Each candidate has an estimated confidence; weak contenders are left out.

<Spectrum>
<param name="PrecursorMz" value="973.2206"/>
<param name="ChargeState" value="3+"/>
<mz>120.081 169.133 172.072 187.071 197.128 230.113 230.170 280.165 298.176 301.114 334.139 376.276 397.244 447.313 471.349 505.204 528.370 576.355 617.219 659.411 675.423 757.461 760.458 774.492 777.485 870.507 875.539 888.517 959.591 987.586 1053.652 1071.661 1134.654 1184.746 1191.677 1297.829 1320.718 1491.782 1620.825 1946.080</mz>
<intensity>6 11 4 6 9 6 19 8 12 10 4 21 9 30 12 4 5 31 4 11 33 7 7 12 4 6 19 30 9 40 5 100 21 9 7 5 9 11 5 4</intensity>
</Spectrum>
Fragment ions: {"376.276": "y1", "447.313": "y2", "576.355": "y3", "675.423": "y4", "774.492": "y5", "875.539": "y6", "1071.661": "y8", "1184.746": "y9", "1297.829": "y10", "471.349": "b2", "528.370": "b3", "659.411": "b4", "760.458": "b5", "888.517": "b6", "987.586": "b7", "1134.654": "b8", "1191.677": "b9", "1320.718": "b10", "1491.782": "b12", "1620.825": "b13", "280.165": "y3-NH3²⁺", "757.461": "y5-NH3", "1053.652": "y8-H2O", "870.507": "b6-H2O", "959.591": "a7", "169.133": "internal-PV-CO", "172.072": "internal-NG", "187.071": "internal-GE", "197.128": "internal-PV", "230.113": "internal-TQ", "298.176": "internal-PVT", "301.114": "internal-GEN", "334.139": "internal-FGE", "397.244": "internal-PVTV", "120.081": "immonium F", "230.170": "tag ion"}
Sequence: K[TMT6plex]IGMTQVFGENGELIPVTVVEAK[TMT6plex] [confident, 99%]
Chemical formula: C126[13C]8H223N29[15N]2O38S
Mass error: -0.0 ppm
Explained intensity: 97%
Backbone bonds with an ion: 19 of 22
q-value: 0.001
Protein match: Large ribosomal subunit protein uL3 (rplC, P60448)
Location: 9-31
Species: Staphylococcus aureus
Precursor neutral mass: 2916.640 Da
Order not fixed by the main ion series: K1-I2, N11-G12, P16-V17

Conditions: Source species: Staphylococcus aureus. Experimental condition: tmt mix: ticagrelor doses and temperatures (2D thermal proteome profiling). The peptides result from digestion with trypsin. The spectra were recorded on Q Exactive.